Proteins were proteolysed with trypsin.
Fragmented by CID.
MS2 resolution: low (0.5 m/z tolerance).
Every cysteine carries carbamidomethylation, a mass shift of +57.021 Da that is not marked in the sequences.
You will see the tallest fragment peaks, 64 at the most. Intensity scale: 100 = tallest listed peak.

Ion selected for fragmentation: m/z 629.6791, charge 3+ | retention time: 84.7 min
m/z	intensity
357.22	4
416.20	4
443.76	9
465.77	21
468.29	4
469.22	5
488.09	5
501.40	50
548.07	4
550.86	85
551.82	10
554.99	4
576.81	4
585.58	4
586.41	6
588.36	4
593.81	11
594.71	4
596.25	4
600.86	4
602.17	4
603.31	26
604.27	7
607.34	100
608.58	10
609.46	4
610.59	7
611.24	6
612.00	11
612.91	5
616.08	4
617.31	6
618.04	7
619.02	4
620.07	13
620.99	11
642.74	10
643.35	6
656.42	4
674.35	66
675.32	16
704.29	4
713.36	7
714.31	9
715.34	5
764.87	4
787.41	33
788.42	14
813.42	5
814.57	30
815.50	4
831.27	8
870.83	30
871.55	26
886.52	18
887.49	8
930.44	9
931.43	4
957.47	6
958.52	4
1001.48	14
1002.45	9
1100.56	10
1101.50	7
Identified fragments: y5 603.31, y6 +A 674.35, y7 +L 787.41, y8 +V 886.52, y8++ 443.76, y9 +A 957.47, b8 930.44, b8++ 465.77, b9 +A 1001.48, b9++ 501.40, b10 +V 1100.56, b10++ 550.86, b11++ +L 607.34, b12++ +A 642.74, b15++ +DDI 814.57, b16++ +L 870.83, y6-H2O 656.42, b7-H2O 813.42, y5 isotope 604.27, y6 isotope 675.32, y7 isotope 788.42, y8 isotope 887.49, b8 isotope 931.43, y9 isotope 958.52, b9 isotope 1002.45, b10 isotope 1101.50
Top hit: NPINYTQVAVLADDILK, probability 99%
Modified residues: none; Chemical formula: C85H139N21O27; Precursor error: +0.3 ppm; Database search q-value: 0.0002; Order taken from the database: N1-V8, D13-I15